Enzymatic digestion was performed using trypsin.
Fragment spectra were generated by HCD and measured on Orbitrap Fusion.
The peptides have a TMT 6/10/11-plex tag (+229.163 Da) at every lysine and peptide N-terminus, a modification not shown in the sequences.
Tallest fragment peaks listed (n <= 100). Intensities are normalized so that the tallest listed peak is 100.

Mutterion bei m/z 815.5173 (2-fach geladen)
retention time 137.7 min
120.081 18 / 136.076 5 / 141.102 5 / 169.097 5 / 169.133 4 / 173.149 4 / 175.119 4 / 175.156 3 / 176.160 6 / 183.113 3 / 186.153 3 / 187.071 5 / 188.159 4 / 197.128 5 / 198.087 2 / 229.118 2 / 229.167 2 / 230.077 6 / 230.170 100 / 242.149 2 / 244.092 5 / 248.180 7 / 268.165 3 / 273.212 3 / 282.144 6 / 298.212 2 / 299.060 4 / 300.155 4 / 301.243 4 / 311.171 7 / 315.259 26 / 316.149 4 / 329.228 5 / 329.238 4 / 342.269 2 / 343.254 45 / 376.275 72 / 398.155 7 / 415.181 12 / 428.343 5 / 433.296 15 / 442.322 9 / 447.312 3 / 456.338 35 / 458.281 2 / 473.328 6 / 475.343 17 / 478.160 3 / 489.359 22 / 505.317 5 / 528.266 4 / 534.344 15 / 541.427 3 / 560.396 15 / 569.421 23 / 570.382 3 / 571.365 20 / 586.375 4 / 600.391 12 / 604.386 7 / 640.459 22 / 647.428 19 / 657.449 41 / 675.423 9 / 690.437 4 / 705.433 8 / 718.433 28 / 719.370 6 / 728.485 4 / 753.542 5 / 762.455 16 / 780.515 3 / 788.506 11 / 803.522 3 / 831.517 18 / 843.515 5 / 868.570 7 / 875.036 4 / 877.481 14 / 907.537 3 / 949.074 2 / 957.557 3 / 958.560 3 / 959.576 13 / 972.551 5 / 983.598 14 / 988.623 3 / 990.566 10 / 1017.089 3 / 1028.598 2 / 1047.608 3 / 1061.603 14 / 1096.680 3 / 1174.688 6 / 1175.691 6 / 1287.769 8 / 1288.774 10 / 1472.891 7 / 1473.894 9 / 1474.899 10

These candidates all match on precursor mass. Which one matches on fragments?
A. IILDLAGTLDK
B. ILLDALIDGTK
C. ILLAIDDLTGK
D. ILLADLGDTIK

C; ILLAIDDLTGK. Count of matched b and y ions: 11 for A, 11 for B, 18 for C and 13 for D.

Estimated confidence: 99%
Assignments: {"230.170": "tag ion", "376.275": "y1", "343.254": "b1", "456.338": "b2", "315.259": "a1", "569.421": "b3", "640.459": "b4", "647.428": "y4", "762.455": "y5", "433.296": "y2", "534.344": "y3", "1061.603": "y8", "983.598": "b7", "877.481": "y6", "415.181": "internal-AIDD", "990.566": "y7", "1288.774": "y10 13C", "1287.769": "y10", "868.570": "b6", "1175.691": "y9 13C", "1174.688": "y9", "753.542": "b5", "972.551": "y7-H2O", "428.343": "a2", "300.155": "internal-AID", "541.427": "a3", "1096.680": "b8", "298.212": "internal-LLA"}